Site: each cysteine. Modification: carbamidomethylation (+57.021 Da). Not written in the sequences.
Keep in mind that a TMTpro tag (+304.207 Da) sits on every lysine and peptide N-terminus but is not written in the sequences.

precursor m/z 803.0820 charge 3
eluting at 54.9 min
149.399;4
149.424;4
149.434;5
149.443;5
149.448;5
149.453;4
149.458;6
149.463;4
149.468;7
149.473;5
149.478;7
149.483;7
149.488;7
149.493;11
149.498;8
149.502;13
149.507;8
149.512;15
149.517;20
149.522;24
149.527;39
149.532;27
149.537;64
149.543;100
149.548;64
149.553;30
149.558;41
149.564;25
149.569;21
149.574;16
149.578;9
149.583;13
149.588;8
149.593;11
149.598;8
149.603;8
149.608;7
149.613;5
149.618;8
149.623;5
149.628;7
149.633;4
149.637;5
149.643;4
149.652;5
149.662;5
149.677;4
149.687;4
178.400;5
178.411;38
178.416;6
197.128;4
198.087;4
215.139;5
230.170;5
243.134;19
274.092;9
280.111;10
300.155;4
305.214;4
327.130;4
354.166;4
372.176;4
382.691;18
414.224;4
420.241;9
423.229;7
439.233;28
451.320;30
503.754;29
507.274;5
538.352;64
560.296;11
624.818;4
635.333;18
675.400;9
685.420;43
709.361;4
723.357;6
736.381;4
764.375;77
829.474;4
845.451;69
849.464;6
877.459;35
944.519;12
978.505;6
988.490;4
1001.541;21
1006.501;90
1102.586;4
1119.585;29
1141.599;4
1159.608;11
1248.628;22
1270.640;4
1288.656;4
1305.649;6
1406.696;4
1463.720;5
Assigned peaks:
mz,ion
451.320,y1
538.352,y2
685.420,y3
845.451,y4
423.229,y4++
944.519,y5
1001.541,y6
1102.586,y7
1159.608,y8
1288.656,y9
420.241,b1
507.274,b2
635.333,b3
764.375,b4
877.459,b5
1006.501,b6
1119.585,b7
1248.628,b8
1305.649,b9
1406.696,b10
1463.720,b11
414.224,y4-H2O++
1141.599,y8-H2O
1270.640,y9-H2O
988.490,b6-H2O
736.381,a4
849.464,a5
978.505,a6
300.155,LEG internal
354.166,ELE-H2O internal
372.176,ELE internal
305.214,whole tag
Sequences that fit:
  DSQELELEGTGVCFSK [firm]
PTMs: only the fixed ones
Molecular formula: C91[13C]14H169N21[15N]4O36S
Error: +0.3 ppm
Share of listed intensity explained: 39%
Bond coverage: 15 of 15
Neutral mass: 2406.224 Da
Order taken from the database: none

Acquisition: Sampled organism(s): Homo sapiens. The sample: strain: HCT116; material: cell lysate; extract: soluble fraction after 48-58 °C heat gradient; multiplexed treatments: water control, O-acetyl-ADP-ribose, ADP-ribose, nicotinamide, NAD, AMP (1 mM each). Proteolytic enzyme: trypsin. Instrument: Orbitrap Fusion Lumos; fragmentation: HCD.